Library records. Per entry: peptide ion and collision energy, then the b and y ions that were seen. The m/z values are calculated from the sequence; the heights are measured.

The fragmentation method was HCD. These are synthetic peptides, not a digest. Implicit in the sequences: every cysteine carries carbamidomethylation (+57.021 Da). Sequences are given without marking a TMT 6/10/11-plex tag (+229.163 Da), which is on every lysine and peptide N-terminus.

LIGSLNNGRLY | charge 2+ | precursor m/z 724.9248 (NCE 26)
295.165;12 <y2>
343.254;76 <b1>
456.338;59 <b2>
508.288;6 <y4>
513.360;6 <b3>
577.846;100 <b9^2+>
600.392;12 <b4>
622.331;6 <y5>
634.388;59 <b10^2+>
713.476;24 <b5>
736.374;18 <y6>
849.458;6 <y7>
936.490;12 <y8>
941.562;6 <b7>
993.511;71 <y9>
1106.595;71 <y10>

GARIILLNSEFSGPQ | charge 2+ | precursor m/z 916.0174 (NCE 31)
147.076;10 <y1>
244.129;100 <y2>
287.192;1 <b1>
301.151;37 <y3>
388.183;15 <y4>
483.837;2 <b7^2+>
514.330;2 <b3>
535.251;6 <y5>
540.858;4 <b8^2+>
584.374;3 <b9^2+>
627.414;2 <b4>
648.896;26 <b10^2+>
722.430;18 <b11^2+>
740.498;5 <b5>
765.946;19 <b12^2+>
794.456;23 <b13^2+>
842.983;5 <b14^2+>
853.582;5 <b6>
966.666;5 <b7>
1080.709;4 <b8>
1167.741;2 <b9>
1296.784;10 <b10>
1443.852;7 <b11>
1530.884;6 <b12>
1587.906;10 <b13>

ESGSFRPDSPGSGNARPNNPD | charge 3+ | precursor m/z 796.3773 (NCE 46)
231.098;100 <y2>
345.140;8 <y3>
359.213;51 <b1>
446.245;21 <b2>
447.238;28 <b6^2+>
495.764;7 <b7^2+>
503.266;39 <b3>
553.277;95 <b8^2+>
556.236;21 <y5>
590.298;91 <b4>
596.793;13 <b9^2+>
598.276;5 <y12^2+>
673.831;7 <b11^2+>
712.337;6 <y6>
717.347;5 <b12^2+>
737.367;32 <b5>
745.857;13 <b13^2+>
783.374;11 <y7>
802.879;22 <b14^2+>
838.397;8 <b15^2+>
954.439;7 <y9>
1041.471;6 <y10>
1098.492;16 <y11>
1105.548;12 <b8>
1195.545;28 <y12>
1282.577;32 <y13>
1494.657;10 <y15>

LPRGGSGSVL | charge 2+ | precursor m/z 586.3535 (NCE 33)
132.102;19 <y1>
231.170;22 <y2>
318.202;1 <y3>
343.254;67 <b1>
355.729;3 <b5^2+>
399.245;7 <b6^2+>
427.756;6 <b7^2+>
471.272;53 <b8^2+>
520.806;100 <b9^2+>
596.408;5 <b3>
829.453;48 <y9>
854.505;2 <b7>
941.537;12 <b8>
1040.605;5 <b9>

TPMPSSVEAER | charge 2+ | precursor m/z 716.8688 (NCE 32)
175.119;24 <y1>
304.162;1 <y2>
331.218;70 <b1>
375.199;14 <y3>
437.717;4 <y8^2+>
504.241;1 <y4>
551.763;1 <y10^2+>
559.311;15 <b3>
603.310;1 <y5>
690.342;2 <y6>
743.396;2 <b5>
777.374;2 <y7>
830.428;5 <b6>
874.427;21 <y8>
929.496;5 <b7>
1005.467;4 <y9>
1058.539;11 <b8>
1102.520;100 <y10>
1129.576;4 <b9>
1258.619;13 <b10>

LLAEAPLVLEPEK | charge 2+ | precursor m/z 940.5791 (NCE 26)
343.254;22 <b1>
376.276;17 <y1>
456.338;24 <b2>
505.318;1 <y2>
527.375;22 <b3>
577.355;2 <y8^2+>
602.371;93 <y3>
612.874;1 <y9^2+>
656.418;49 <b4>
727.455;100 <b5>
731.414;22 <y4>
824.508;2 <b6>
844.498;28 <y5>
937.592;12 <b7>
943.566;10 <y6>
1036.660;27 <b8>
1056.650;3 <y7>
1149.745;18 <b9>
1153.703;85 <y8>
1224.740;28 <y9>
1278.787;47 <b10>
1353.783;14 <y10>
1424.820;15 <y11>
1504.882;7 <b12>
1537.904;12 <y12>

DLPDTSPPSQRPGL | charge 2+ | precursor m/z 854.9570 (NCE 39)
286.176;10 <y3>
345.197;100 <b1>
426.240;2 <y8^2+>
442.277;3 <y4>
458.281;27 <b2>
555.334;2 <b3>
570.336;2 <y5>
657.368;2 <y6>
670.361;21 <b4>
712.373;4 <b11^2+>
754.421;4 <y7>
771.409;5 <b5>
789.410;1 <b13^2+>
851.473;17 <y8>
858.441;9 <b6>
938.505;6 <y9>
1039.553;21 <y10>
1139.578;1 <b9>
1154.580;2 <y11>
1251.633;14 <y12>
1364.717;6 <y13>

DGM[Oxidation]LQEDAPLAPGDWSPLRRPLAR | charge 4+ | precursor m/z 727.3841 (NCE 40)
175.119;27 <y1>
246.156;3 <y2>
345.197;8 <b1>
402.219;25 <b2>
417.919;4 <y10^3+>
456.293;16 <y4>
489.820;2 <y8^2+>
507.620;9 <y13^3+>
531.299;2 <y14^3+>
533.336;3 <y9^2+>
549.254;100 <b3>
612.394;4 <y5>
626.375;28 <y10^2+>
662.338;42 <b4>
712.399;5 <y12^2+>
760.926;20 <y13^2+>
790.397;15 <b5>
796.444;14 <y14^2+>
852.986;6 <y15^2+>
901.513;19 <y16^2+>
919.439;2 <b6>
937.031;3 <y17^2+>
994.545;3 <y18^2+>
1034.466;18 <b7>
1105.503;13 <b8>

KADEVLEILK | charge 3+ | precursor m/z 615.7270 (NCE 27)
376.276;37 <y1>
387.250;74 <b3^2+>
451.771;26 <b4^2+>
489.360;53 <y2>
501.305;47 <b5^2+>
557.847;63 <b6^2+>
602.444;37 <y3>
622.369;100 <b7^2+>
678.911;63 <b8^2+>
731.486;32 <y4>
735.453;26 <b9^2+>
943.639;11 <y6>
1072.682;26 <y7>

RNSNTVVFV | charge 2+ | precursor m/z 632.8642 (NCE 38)
118.086;3 <y1>
265.155;34 <y2>
351.198;5 <b4^2+>
364.223;1 <y3>
386.271;2 <b1>
401.722;62 <b5^2+>
451.256;100 <b6^2+>
500.790;74 <b7^2+>
574.325;14 <b8^2+>
701.389;2 <b4>
802.437;12 <b5>
901.505;22 <b6>
1000.574;14 <b7>
1147.642;1 <b8>

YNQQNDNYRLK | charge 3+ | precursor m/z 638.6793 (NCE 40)
376.276;100 <y1>
393.234;49 <b1>
404.766;8 <y4^2+>
461.787;85 <y5^2+>
489.360;79 <y2>
507.276;49 <b2>
519.301;9 <y6^2+>
576.322;5 <y7^2+>
635.335;48 <b3>
640.351;11 <y8^2+>
645.461;4 <y3>
704.381;7 <y9^2+>
713.339;15 <b9^2+>
761.402;22 <y10^2+>
763.394;21 <b4>
877.437;13 <b5>
922.567;12 <y5>
992.464;44 <b6>
1037.594;8 <y6>
1106.506;13 <b7>
1151.637;13 <y7>
1269.570;7 <b8>
1279.696;7 <y8>

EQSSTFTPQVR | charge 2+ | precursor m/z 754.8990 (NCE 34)
175.119;100 <y1>
274.187;11 <y2>
359.213;92 <b1>
402.246;2 <y3>
487.271;45 <b2>
499.299;52 <y4>
574.303;25 <b3>
600.346;15 <y5>
661.335;19 <b4>
747.415;16 <y6>
762.383;36 <b5>
848.462;12 <y7>
909.452;35 <b6>
935.495;16 <y8>
1010.499;70 <b7>
1022.527;27 <y9>
1107.552;1 <b8>
1150.585;37 <y10>
1235.611;15 <b9>
1334.679;15 <b10>